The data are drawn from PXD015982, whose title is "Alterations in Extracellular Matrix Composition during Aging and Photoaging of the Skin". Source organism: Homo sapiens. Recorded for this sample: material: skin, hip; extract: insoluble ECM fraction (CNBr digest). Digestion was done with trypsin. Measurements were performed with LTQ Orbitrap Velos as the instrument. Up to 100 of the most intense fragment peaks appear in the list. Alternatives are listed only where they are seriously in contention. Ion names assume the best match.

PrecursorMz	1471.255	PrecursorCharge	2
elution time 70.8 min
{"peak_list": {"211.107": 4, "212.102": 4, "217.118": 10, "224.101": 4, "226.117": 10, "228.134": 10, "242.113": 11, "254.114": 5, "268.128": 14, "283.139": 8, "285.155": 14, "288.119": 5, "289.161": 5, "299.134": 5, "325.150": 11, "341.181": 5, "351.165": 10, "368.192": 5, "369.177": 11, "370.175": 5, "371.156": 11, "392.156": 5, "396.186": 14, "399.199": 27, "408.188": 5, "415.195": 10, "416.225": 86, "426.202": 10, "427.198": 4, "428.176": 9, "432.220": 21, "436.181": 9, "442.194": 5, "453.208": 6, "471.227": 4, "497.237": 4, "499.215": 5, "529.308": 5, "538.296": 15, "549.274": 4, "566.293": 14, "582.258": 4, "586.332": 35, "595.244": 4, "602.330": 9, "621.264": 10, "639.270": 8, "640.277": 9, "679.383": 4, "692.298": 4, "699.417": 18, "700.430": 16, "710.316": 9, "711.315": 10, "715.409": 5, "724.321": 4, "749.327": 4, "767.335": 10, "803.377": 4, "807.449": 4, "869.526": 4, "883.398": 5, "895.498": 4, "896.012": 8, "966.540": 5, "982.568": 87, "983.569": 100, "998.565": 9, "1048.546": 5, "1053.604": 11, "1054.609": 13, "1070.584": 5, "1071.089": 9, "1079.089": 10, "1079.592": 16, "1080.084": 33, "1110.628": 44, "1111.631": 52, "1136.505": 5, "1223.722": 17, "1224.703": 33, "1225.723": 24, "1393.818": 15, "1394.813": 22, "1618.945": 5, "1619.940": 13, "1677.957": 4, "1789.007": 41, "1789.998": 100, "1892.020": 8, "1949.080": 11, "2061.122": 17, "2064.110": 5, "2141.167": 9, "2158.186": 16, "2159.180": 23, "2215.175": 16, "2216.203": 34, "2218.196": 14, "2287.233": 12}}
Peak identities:
224.10 → b3-H2O
226.12 → AGP internal
242.11 → b3
268.13 → GPP(ox) internal
283.14 → GPQ internal
299.13 → b4
325.15 → GPP(ox)G internal
369.18 → PP(ox)GT internal
371.16 → PSGE internal
396.19 → P(ox)GPQ internal
399.20 → y4-NH3
416.23 → y4
428.18 → b5
442.19 → PSGEA internal
453.21 → P(ox)GPQG internal
499.22 → b6
529.31 → y5
566.29 → P(ox)GPQGL internal
586.33 → y6
639.27 → b8-H2O
699.42 → y7
710.32 → b9-H2O
767.34 → b10-H2O
869.53 → y9
982.57 → y10
983.57 → y10 iso1
1053.60 → y11
1054.61 → y11 iso1
1070.58 → y23-NH3(2+)
1071.09 → y23-NH3(2+) iso1
1079.09 → y23(2+)
1079.59 → y23(2+) iso1
1110.63 → y12
1111.63 → y12 iso1
1223.72 → y13
1393.82 → y15
1394.81 → y15 iso1
1618.95 → y17
1789.01 → y19
Peptide matches:
#1 GPSGEAGTAGPP(ox)GTP(ox)GPQGLLGAP(ox)GILGLPGSR: 70%
#2 something unlisted: 30%
Measured neutral mass: 2940.495 Da